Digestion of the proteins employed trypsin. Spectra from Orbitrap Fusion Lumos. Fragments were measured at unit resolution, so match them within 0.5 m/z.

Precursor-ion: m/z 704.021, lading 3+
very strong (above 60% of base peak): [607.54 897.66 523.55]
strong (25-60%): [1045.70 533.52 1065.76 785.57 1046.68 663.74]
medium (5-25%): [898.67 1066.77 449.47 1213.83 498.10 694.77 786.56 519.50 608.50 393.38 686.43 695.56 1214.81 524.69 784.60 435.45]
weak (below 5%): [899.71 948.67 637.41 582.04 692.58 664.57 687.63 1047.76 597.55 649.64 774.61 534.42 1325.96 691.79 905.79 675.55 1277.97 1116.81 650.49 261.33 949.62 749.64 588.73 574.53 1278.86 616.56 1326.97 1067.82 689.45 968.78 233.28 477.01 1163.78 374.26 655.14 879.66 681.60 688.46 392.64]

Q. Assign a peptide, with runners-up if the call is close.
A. PGRPNDFLPAPYPNEQAAR (99%)

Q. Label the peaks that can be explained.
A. {"y_5": 574.53, "y_7": 785.57, "y_8": 948.67, "y_9": 1045.70, "y_9 2+": 523.55, "y_10": 1116.81, "y_11": 1213.83, "y_11 2+": 607.54, "b_6": 637.41, "b_7": 784.60, "b_8 2+": 449.47, "b_9 2+": 498.10, "b_10": 1065.76, "b_10 2+": 533.52, "b_11 2+": 582.04, "b_12": 1325.96, "b_12 2+": 663.74, "b_18 2+": 968.78, "b_8-H2O": 879.66, "b_8 or b_16 2+": 897.66, "y_7 isotope": 786.56, "y_8 isotope": 949.62, "y_9 isotope": 1046.68, "b_10 isotope": 1066.77, "y_11 isotope": 1214.81}

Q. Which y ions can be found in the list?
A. y5, y7, y8, y9, y10 and y11.

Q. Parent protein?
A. Cytochrome c domain-containing protein (SELMODRAFT_131419, D8T433), residues 139 to 157; the same sequence is also encoded elsewhere (other genes: 1).

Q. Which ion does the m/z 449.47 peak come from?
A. It is b_8 2+ at m/z 449.47: the first 8 residues (PGRPNDFL), charge 2+.

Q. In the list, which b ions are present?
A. b6, b7, b8, b9, b10, b11, b12 and b18.